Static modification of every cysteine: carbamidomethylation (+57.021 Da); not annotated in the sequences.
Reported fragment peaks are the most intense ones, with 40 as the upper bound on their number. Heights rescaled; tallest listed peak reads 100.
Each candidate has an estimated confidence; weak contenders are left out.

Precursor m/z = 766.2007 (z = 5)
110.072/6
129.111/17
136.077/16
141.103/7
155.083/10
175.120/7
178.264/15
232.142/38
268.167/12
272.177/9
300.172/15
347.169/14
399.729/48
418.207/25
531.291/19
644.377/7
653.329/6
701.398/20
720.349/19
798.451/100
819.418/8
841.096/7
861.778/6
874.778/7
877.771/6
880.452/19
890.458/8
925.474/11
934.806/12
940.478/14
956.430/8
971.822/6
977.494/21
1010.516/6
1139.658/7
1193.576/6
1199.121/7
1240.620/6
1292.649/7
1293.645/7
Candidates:
- IWYASHGTGPAVILLHGGLGHSGNWGYQVPGLLAN[Deamidated]GR - strong
PTMs: deamidation on N35
Chemical formula: C176H260N50O47
Calculated mass: 3825.9492 Da
Precursor mass error: +4.7 ppm
Source protein: Peroxidase protein (RHE_CH01162, Q2KB19)
Location: 35-71
Measured neutral mass: 3825.967 Da
Residues the ladder does not order: I1-W2, Y3-V12, I13-G26
Fragment assignments:
  175.120 y1+
  232.142 y2+
  347.169 y3+
  418.207 y4+
  531.291 y5+
  644.377 y6+
  701.398 y7+
  798.451 y8+
  399.729 y8++
  300.172 b2+
  1240.620 b12+
  880.452 b26+++
  934.806 b27+++
  977.494 b28+++
  1010.516 b29+++
  272.177 a2+
  155.083 int(GP)
  268.167 int(PAV)
  110.072 H immonium
  136.077 Y immonium

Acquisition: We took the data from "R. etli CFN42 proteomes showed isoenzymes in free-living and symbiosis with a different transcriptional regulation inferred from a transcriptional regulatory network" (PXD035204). The sample analysed here came from Rhizobium etli CFN 42. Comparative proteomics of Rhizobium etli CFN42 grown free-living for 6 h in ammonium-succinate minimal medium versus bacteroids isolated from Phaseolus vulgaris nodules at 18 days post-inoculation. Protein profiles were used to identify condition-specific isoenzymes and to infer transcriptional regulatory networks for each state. The sample: strain: CFN42; material: bacteroids from root nodules; setting: symbiosis with Phaseolus vulgaris; time: 18 days post-inoculation. Digest: trypsin. Instrument used: LTQ. Fragmentation used: HCD.